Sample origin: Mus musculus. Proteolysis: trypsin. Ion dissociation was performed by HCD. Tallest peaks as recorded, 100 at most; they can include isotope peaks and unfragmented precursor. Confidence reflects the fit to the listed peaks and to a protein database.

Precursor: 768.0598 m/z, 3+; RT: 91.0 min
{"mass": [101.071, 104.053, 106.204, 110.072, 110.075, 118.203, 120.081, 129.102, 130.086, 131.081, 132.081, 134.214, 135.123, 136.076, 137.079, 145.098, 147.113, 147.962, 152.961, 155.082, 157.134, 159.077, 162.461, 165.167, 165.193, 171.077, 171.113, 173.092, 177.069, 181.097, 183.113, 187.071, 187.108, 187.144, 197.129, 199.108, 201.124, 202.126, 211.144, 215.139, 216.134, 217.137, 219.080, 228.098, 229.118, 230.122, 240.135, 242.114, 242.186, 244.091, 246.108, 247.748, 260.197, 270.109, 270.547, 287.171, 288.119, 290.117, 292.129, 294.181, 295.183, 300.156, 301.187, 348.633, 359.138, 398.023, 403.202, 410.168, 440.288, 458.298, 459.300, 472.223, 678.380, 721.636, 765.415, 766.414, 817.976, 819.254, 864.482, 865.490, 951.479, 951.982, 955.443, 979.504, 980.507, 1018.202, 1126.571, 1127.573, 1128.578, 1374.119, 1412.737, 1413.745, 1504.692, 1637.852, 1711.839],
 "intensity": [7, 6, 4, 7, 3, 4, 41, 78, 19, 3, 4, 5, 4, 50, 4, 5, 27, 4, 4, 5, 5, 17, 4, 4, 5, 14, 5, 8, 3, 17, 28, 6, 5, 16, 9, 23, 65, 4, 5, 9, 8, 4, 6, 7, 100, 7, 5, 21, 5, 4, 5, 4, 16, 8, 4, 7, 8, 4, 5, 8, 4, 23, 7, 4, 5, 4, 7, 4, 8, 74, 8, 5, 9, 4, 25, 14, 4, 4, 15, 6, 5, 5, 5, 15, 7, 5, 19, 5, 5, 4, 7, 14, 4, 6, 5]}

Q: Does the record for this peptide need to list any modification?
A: No.

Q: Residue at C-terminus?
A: Lysine (K)

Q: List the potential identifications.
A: {"IDATSASMLASKFDVSGYPTIK": "99%"}

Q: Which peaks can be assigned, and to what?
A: 104.053 imm M | 120.081 imm F | 129.102 y1-H2O | 130.086 y1-NH3 | 131.081 int SA-CO | 136.076 imm Y | 137.079 imm Y M+1 | 145.098 int AT-CO | 147.113 y1 | 155.082 int AT-H2O | 159.077 int SA | 171.113 int PT-CO | 173.092 int AT | 181.097 int PT-H2O | 187.071 int DA | 187.108 int VS | 187.144 int TI-CO | 197.129 int TI-H2O | 199.108 int PT | 201.124 a2 | 202.126 a2 M+1 | 215.139 int TI | 216.134 int SK | 219.080 int SM | 228.098 int SAS-H2O | 229.118 b2 | 230.122 b2 M+1 | 242.186 y2-H2O | 246.108 int SAS | 260.197 y2 | 270.109 int DAT-H2O | 287.171 int ASK | 288.119 int DAT | 290.117 int ASM | 300.156 b3 | 403.202 int ASML | 440.288 y4-H2O | 458.298 y4 | 459.300 y4 M+1 | 678.380 y6 | 765.415 y7 | 766.414 y7 M+1 | 864.482 y8 | 865.490 y8 M+1 | 951.479 y18^2+ | 951.982 y18^2+ M+1 | 979.504 y9 | 980.507 y9 M+1 | 1126.571 y10 | 1127.573 y10 M+1 | 1128.578 y10 M+2 | 1412.737 y13

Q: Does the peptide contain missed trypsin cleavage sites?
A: Missed cleavages: 1; C-terminal to K12.

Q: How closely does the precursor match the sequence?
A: The calculated m/z is 768.0594, so the error is +0.6 ppm.

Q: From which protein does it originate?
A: Protein disulfide-isomerase A4 (Pdia4, P08003), residues 113 to 134.

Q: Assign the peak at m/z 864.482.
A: At m/z 864.482: y8, corresponding to the last 8 residues (VSGYPTIK), charge 1+.